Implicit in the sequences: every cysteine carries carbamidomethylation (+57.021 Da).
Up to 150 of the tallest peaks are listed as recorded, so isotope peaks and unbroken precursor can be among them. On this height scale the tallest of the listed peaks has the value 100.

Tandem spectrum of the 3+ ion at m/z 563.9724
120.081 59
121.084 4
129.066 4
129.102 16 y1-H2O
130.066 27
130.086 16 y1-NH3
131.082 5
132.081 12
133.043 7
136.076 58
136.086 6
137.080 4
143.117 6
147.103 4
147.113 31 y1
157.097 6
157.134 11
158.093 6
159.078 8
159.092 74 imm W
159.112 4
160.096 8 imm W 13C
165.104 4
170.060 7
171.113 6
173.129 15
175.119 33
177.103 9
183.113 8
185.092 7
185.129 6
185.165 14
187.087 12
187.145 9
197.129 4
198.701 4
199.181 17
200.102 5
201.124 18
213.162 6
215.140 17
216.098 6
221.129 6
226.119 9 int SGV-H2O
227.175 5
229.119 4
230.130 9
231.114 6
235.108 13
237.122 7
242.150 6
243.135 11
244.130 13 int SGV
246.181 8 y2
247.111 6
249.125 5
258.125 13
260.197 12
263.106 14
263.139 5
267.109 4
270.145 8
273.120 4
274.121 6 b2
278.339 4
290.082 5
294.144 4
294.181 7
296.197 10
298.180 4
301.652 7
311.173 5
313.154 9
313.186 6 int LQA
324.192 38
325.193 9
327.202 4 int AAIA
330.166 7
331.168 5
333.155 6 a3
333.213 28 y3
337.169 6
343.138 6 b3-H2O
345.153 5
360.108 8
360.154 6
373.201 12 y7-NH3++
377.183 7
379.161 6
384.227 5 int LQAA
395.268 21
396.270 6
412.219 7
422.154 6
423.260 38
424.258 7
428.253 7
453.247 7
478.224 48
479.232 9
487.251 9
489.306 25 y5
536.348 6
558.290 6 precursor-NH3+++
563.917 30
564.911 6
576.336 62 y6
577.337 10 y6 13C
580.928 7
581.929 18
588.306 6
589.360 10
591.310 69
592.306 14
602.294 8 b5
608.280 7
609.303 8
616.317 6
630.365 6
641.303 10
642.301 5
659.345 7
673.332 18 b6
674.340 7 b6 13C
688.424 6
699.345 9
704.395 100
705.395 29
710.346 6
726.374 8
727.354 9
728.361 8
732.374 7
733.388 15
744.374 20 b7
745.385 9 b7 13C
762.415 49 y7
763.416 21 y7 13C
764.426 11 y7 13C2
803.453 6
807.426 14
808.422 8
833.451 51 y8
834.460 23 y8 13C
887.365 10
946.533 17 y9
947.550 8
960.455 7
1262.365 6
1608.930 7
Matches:
  WSSLQAAIAWSGVSVK, confident
PTMs: none | Calculated monoisotopic mass: 1688.8886 Da | Mass error: +4.0 ppm | Explained intensity: 30% | Bonds covered: 11 of 15 | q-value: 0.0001 | Precursor neutral mass: 1688.895 Da

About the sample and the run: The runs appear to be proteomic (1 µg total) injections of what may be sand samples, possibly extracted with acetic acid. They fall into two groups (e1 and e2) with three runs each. The proteins were cleaved with trypsin. Frag. method: HCD.